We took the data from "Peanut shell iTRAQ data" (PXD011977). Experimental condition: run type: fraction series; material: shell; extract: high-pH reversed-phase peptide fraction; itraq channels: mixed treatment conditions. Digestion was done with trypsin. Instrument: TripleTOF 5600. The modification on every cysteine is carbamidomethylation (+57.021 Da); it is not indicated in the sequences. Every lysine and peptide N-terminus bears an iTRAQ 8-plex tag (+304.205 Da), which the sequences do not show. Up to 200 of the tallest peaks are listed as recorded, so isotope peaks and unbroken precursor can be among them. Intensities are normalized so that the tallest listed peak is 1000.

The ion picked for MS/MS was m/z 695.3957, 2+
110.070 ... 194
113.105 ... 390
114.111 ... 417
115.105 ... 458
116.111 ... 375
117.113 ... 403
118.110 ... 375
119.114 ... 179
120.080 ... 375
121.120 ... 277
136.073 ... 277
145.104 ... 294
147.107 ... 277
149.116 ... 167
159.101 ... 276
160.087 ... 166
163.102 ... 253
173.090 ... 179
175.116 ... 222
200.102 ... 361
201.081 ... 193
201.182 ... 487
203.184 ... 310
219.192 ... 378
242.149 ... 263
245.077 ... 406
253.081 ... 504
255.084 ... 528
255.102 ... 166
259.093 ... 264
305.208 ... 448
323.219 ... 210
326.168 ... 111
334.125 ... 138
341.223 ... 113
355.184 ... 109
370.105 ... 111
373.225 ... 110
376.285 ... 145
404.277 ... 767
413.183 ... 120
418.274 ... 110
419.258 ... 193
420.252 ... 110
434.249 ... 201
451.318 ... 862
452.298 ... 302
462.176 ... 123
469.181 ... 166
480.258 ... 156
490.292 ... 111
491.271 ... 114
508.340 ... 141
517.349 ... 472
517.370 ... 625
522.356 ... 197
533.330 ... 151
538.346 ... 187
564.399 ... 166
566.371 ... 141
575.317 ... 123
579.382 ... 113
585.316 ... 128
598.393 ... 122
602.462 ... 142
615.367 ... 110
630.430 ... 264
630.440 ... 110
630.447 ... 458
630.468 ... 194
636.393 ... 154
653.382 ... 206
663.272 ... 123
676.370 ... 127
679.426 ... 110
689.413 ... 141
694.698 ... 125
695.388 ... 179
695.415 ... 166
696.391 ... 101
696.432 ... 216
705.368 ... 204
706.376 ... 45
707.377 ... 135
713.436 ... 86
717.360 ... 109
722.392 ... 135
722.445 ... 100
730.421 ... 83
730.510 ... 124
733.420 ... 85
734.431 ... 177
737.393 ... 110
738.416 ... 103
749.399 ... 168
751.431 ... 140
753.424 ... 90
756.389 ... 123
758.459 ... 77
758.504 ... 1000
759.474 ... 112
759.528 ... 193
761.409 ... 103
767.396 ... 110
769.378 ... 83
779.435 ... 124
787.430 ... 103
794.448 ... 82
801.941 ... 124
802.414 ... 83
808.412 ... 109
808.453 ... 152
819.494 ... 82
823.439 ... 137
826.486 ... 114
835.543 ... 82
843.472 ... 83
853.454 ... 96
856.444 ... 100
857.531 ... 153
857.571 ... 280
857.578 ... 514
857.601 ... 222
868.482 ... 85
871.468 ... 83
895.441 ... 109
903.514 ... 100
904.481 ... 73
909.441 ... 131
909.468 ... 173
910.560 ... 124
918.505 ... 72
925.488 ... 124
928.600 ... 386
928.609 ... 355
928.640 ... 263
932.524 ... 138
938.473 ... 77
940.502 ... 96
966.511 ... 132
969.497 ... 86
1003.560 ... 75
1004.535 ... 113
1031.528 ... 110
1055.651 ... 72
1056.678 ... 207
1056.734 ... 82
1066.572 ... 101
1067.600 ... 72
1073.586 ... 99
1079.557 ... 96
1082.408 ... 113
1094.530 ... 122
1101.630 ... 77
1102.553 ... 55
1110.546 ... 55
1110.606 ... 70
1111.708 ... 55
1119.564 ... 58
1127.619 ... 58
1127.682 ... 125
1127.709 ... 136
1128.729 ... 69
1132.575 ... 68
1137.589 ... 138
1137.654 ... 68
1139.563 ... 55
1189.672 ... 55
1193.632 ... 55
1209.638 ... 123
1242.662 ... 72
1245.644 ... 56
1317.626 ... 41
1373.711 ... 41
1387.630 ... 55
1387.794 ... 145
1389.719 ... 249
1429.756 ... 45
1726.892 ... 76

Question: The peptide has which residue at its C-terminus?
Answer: D (aspartate).

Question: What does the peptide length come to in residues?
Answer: It has 10 residues.

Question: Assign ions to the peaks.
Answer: 113.105: tag reporter, 114.111: tag reporter, 115.105: tag reporter, 116.111: tag reporter, 117.113: tag reporter, 118.110: tag reporter, 119.114: tag reporter, 121.120: tag reporter, 245.077: y2-H2O, 334.125: y3, 376.285: a1, 404.277: b1, 462.176: y4, 517.370: b2, 602.462: a3, 630.447: b3, 730.510: a4, 758.504: b4, 857.578: b5, 928.609: b6, 969.497: y9-NH3, 1056.678: b7, 1127.709: b8

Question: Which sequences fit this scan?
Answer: VLIQVAQAED (99%)

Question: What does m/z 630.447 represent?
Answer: That's b3 at m/z 630.447, in other words the first 3 residues (VLI), charge 1+.